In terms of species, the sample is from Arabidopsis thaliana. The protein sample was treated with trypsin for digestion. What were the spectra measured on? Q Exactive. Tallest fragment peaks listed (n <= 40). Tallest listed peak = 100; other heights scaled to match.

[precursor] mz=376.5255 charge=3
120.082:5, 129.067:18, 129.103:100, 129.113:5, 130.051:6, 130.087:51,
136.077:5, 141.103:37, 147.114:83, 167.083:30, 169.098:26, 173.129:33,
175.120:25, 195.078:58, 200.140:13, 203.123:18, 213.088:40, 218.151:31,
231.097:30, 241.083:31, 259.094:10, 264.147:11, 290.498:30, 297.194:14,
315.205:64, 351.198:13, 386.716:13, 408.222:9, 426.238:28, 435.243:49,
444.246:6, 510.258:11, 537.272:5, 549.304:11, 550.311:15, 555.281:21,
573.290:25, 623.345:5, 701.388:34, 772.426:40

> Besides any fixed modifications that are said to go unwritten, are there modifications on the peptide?
No, nothing to report.

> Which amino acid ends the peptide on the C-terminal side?
Lysine, written K.

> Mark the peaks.
147.114 = y1+ +K, 218.151 = y2+ +A, 315.205 = y3+ +P, 444.246 = y4+ +E, 573.290 = y5+ +E, 701.388 = y6+ +K, 351.198 = y6++, 772.426 = y7+ +A, 386.716 = y7++, 435.243 = y8++ +P, 290.498 = y8+++, 259.094 = b2+ +EE, 555.281 = b5+ +PAK, 129.103 = y1-H2O+, 130.087 = y1-NH3+, 200.140 = y2-H2O+, 297.194 = y3-H2O+, 426.238 = y4-H2O+, 241.083 = b2-H2O+, 537.272 = b5-H2O+, 231.097 = a2+, 141.103 = int PA-CO, 169.098 = int PA

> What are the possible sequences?
EEPAKEEPAK - 99%